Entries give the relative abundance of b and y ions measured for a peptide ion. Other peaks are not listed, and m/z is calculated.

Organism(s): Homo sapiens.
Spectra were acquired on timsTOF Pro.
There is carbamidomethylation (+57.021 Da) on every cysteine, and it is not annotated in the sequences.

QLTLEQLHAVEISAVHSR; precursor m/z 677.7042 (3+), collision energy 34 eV
262.151[0.56] y2+
343.198[0.42] b3+
399.210[0.44] y3+
482.267[0.56] b8++
498.278[0.37] y4+
567.319[0.36] b10++
569.315[0.55] y5+
585.324[0.41] b5+
603.323[0.30] y11++
656.347[1.00] y6+
659.865[0.44] y12++
723.894[0.80] y13++
769.432[0.44] y7+
788.416[0.52] y14++
826.467[0.21] b7+
844.958[0.40] y15++
895.481[0.69] y16++
898.474[0.13] y8+
952.023[0.33] y17++
997.543[0.21] y9+
1068.580[0.45] y10+
1205.639[0.26] y11+

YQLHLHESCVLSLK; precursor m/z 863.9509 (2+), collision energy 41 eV
405.213[0.38] b3+
460.313[0.89] y4+
542.272[0.38] b4+
655.356[1.00] b5+
719.412[0.88] y6+
792.415[0.54] b6+
806.444[0.76] y7+
935.487[0.30] y8+
1072.546[0.46] y9+
1185.630[0.54] y10+
1267.589[0.20] b10+
1322.688[0.45] y11+
1435.773[0.23] y12+

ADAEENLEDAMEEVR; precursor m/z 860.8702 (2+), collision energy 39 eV
387.151[0.99] b4+
403.230[0.70] y3+
516.194[1.00] b5+
532.273[0.72] y4+
630.237[0.35] b6+
734.350[0.34] y6+
743.321[0.59] b7+
849.377[0.58] y7+
978.420[0.76] y8+
987.390[0.59] b9+
1091.504[0.68] y9+
1205.547[0.62] y10+
1318.510[0.24] b12+
1334.589[0.52] y11+

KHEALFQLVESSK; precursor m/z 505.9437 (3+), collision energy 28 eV
234.145[0.65] y2+
321.177[0.49] y3+
427.730[0.72] b7++
450.219[1.00] y4+
466.241[0.56] b4+
549.288[0.45] y5+
561.314[0.30] y10++
579.325[0.63] b5+
662.372[0.84] y6+
726.393[0.52] b6+
790.430[0.38] y7+
854.452[0.48] b7+
937.499[0.57] y8+

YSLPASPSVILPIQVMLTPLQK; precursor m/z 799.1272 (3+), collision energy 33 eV
465.278[0.97] y8++
485.308[0.48] y4+
529.307[0.27] y9++
586.356[0.68] y5+
619.309[0.62] b6+
634.376[1.00] y11++
690.918[0.94] y12++
699.440[0.58] y6+
830.480[0.49] y7+
889.036[0.75] y16++
902.462[0.52] b9+
929.549[0.74] y8+
1015.546[0.59] b10+
1057.607[0.35] y9+
1128.630[0.84] b11+
1267.744[0.93] y11+